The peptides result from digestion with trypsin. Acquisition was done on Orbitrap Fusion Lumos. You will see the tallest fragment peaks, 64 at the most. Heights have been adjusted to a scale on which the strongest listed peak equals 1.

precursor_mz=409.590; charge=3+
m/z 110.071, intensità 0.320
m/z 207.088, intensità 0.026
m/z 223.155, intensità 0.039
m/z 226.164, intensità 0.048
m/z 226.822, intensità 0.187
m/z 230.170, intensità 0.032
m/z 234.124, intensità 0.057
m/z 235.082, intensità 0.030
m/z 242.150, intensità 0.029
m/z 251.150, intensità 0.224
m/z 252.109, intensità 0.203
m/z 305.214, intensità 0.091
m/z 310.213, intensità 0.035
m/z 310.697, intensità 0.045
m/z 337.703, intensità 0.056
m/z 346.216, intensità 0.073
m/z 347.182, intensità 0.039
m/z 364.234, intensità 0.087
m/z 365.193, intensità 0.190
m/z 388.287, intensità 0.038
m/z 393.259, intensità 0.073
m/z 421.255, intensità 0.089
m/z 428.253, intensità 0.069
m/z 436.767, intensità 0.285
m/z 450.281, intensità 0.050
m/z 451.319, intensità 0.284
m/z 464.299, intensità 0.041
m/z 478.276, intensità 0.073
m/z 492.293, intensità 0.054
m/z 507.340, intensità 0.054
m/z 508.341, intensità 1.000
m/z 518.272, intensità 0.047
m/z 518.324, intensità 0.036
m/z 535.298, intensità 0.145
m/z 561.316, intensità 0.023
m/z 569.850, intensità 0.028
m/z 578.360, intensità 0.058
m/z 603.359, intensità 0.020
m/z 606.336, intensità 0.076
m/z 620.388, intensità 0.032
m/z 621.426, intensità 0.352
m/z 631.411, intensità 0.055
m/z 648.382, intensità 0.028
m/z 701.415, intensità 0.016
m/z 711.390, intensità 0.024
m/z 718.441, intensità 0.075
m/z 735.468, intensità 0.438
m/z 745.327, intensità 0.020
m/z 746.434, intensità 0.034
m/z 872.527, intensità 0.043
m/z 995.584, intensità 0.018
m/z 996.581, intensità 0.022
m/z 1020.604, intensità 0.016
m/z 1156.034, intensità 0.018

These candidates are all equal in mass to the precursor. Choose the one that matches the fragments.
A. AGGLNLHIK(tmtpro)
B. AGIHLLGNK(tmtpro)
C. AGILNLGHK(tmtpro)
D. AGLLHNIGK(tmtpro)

The peptide is AGLLHNIGK(tmtpro) (D). The b and y ion matches total 3 for A, 6 for B, 6 for C and 11 for D.

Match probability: 0.99
Assigned peaks: 110.071: immonium H, 223.155: int(LH-CO), 226.164: y1^2, 242.150: b3, 251.150: int(LH), 252.109: int(HN), 305.214: tag ion, 364.234: int(LLH), 365.193: int(LHN), 421.255: int(GLLH), 428.253: y5-NH3^2, 436.767: y5^2, 451.319: y1, 464.299: a5, 478.276: int(LLHN), 492.293: b5, 508.341: y2, 569.850: y8-NH3^2, 578.360: y8^2, 606.336: b6, 621.426: y3, 701.415: b7-H2O, 718.441: y4-NH3, 735.468: y4, 872.527: y5